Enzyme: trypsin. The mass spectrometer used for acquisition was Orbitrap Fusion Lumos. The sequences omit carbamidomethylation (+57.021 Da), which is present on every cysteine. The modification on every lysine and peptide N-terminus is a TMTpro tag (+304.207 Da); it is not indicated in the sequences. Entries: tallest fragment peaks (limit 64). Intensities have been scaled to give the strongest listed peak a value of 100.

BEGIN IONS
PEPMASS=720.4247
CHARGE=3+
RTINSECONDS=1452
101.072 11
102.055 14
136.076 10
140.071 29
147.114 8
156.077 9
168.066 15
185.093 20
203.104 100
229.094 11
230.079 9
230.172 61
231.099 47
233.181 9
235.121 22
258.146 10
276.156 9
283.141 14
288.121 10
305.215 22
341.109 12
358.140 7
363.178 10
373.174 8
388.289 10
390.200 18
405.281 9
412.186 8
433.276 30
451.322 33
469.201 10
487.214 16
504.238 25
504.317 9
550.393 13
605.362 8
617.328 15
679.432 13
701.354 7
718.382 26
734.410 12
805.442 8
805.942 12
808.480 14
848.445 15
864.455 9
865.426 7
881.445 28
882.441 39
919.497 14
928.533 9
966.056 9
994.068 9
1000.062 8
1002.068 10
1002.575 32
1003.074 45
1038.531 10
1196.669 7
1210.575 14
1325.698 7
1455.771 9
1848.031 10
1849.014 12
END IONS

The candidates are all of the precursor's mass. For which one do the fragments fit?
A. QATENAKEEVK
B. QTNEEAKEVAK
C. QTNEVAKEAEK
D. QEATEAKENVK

QATENAKEEVK (A). Matching b and y ions: 11 for A, 2 for B, 2 for C and 5 for D.

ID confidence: secure, 99%
Annotated peaks: 451.322 [y1]; 550.393 [y2]; 679.432 [y3]; 808.480 [y4]; 433.276 [b1]; 504.317 [b2]; 605.362 [b3]; 734.410 [b4]; 848.445 [b5]; 919.497 [b6]; 805.442 [b9^2]; 405.281 [a1]; 101.072 [immonium Q]; 102.055 [immonium E]; 305.215 [intact tag]; 805.942 [b9^2 13C]